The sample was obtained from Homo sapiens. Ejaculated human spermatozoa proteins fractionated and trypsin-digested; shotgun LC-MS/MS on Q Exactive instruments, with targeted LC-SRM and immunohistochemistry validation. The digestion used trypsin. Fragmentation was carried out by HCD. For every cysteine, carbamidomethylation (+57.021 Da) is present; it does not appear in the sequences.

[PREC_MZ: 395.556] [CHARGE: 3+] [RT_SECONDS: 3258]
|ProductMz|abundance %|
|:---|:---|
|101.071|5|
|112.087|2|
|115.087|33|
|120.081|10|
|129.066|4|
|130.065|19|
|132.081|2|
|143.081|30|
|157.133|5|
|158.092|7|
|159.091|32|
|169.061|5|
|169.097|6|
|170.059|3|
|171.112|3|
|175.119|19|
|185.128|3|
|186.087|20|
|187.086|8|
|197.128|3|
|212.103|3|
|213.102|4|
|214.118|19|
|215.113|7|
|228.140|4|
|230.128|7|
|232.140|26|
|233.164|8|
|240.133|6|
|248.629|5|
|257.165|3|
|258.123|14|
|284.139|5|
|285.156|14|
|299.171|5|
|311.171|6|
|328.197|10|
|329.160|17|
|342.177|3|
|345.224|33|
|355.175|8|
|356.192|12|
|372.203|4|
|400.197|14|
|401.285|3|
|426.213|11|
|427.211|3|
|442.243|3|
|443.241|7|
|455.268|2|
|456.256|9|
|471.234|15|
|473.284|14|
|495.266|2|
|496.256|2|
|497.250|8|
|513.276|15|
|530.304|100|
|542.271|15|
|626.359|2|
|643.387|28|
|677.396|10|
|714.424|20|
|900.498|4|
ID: AAAAWALGQIGR, 0.99
Modified residues: none | Matched intensity: 78% | Bond coverage: 10 of 11 | From protein: Sperm-associated antigen 6 (SPAG6, O75602) | Protein positions: 354-365 | Precursor neutral mass: 1183.646 Da | Order not shown by the fragments: none
Annotated peaks: 530.304 y5, 115.087 a2, 345.224 y3, 159.091 immonium W, 143.081 b2, 643.387 y6, 232.140 y2, 714.424 y7, 186.087 int GQ, 175.119 y1, 214.118 b3, 329.160 int AAW, 513.276 y5-NH3, 471.234 b5, 542.271 b6, 473.284 y4, 400.197 int AAAW, 285.156 b4, 258.123 int AW, 356.192 int GQIG, 328.197 y3-NH3, 456.256 y4-NH3, 230.128 int AW-CO, 443.241 a5, 215.113 y2-NH3, 158.092 y1-NH3, 299.171 int LGQ, 157.133 int AL-CO, 101.071 immonium Q, 900.498 y8, 185.128 int AL, 171.112 int LG, 442.243 y8-NH3^2, 626.359 y6-NH3, 112.087 immonium R-NH3, 455.268 y4-H2O